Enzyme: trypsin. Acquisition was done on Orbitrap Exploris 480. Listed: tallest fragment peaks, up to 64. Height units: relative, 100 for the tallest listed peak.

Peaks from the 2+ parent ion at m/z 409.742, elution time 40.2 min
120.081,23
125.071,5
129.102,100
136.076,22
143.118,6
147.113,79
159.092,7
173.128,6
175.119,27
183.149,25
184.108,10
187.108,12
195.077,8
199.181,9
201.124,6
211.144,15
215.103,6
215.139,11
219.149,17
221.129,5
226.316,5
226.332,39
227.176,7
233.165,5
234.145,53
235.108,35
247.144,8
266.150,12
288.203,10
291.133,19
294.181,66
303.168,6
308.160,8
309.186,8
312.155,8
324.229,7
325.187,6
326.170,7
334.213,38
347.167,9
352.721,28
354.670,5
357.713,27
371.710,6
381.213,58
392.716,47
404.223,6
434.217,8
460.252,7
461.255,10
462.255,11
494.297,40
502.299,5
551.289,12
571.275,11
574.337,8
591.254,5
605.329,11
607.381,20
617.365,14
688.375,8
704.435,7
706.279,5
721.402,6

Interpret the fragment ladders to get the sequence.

The precursor at m/z 409.742, charge 2+, has a neutral mass of 817.469 Da.

y-ion series, C-terminus onward, starting at 19.018 (water plus a proton):
y1 147.113: +128.095 = K
y2 234.145: +87.032 = S
y3 381.213: +147.068 = F
y4 494.297: +113.084 = L/I
y5 607.381: +113.084 = L/I
y6 704.435: +97.054 = P
Step from the final y ion to the whole peptide (MH+): 114.04 = N

Record: peptide NPIIFSK, matched; mass 817.470 Da, calculated. The ladders do not distinguish L from I.

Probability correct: 0.99
Peaks accounted for: 147.113 [y(1)], 234.145 [y(2)], 381.213 [y(3)], 494.297 [y(4)], 607.381 [y(5)], 704.435 [y(6)], 352.721 [y(6)++], 325.187 [b(3)], 129.102 [y(1)-H2O], 195.077 [b(2)-NH3], 308.160 [b(3)-NH3], 184.108 [a(2)], 324.229 [int(PII)], 120.081 [Imm-F]